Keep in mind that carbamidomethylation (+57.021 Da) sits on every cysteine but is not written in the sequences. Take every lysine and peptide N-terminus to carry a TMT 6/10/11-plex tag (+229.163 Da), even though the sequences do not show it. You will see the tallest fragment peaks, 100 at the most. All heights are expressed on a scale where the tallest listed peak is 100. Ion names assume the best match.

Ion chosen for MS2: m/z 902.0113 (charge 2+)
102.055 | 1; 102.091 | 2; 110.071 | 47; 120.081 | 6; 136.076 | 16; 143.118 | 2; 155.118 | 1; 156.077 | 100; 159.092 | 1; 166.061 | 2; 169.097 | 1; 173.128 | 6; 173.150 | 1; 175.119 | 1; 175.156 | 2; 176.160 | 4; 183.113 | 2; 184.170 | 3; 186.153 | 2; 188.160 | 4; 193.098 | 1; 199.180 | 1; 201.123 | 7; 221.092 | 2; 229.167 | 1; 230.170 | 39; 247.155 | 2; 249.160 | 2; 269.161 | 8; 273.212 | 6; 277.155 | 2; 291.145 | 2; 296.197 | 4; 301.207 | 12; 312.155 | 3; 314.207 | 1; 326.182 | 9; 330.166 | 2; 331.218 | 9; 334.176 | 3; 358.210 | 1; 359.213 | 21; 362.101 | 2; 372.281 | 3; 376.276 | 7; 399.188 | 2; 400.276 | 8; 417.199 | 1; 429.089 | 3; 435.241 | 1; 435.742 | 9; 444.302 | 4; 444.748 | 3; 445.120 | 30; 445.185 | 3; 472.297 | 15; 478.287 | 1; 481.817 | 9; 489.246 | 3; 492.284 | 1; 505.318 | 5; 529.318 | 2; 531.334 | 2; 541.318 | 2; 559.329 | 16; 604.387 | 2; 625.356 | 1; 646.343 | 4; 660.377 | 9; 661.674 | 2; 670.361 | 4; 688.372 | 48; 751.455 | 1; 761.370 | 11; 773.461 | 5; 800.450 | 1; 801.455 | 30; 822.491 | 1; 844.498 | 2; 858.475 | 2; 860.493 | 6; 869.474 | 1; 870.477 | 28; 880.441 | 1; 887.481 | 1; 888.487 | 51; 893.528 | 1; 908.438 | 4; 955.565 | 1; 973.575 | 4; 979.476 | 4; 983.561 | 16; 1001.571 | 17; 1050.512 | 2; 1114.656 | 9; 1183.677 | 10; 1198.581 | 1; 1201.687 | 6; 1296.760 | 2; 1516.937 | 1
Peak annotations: y1 at 156.077, b6 at 888.487, b4 at 688.372, imm(H) at 110.071, intact tag at 230.170, b5 at 801.455, b6-H2O at 870.477, b1 at 359.213, b7 at 1001.571, b3 at 559.329, imm(Y) at 136.076, b7-H2O at 983.561, b2 at 472.297, b9-H2O at 1183.677, a4 at 660.377, a1 at 331.218, b8 at 1114.656, y3 at 326.182, y2 at 269.161, internal-LS at 201.123, internal-LS-CO at 173.128, a6 at 860.493, b9 at 1201.687, a5 at 773.461, a7 at 973.575, a2 at 444.302, internal-LSL-H2O at 296.197, b4-H2O at 670.361, y4 at 489.246, internal-LYG at 334.176, internal-LSE-H2O at 312.155, a3 at 531.334, b3-H2O at 541.318, internal-LS-H2O at 183.113, internal-LY-CO at 249.160, internal-YG at 221.092, internal-LY at 277.155, b10-H2O at 1296.760, internal-LSE at 330.166, internal-LSL at 314.207, internal-YG-CO at 193.098, imm(E) at 102.055, internal-SELS at 417.199
Peptide matches:
1. ELSELSLLSLYGIH (high, 99%)
Chemical formula: C80[13C]4H136N17[15N]O25; Monoisotopic mass: 1802.0029 Da; Mass error: +2.9 ppm; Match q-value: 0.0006; Observed mass: 1802.008 Da; Specificity: one end was not made by the enzyme

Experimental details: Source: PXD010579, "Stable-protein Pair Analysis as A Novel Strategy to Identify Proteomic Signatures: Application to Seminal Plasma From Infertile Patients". Taxonomy: Homo sapiens. The digest was prepared with trypsin. The fragmentation method was HCD, and the measurements were made on LTQ Orbitrap Velos.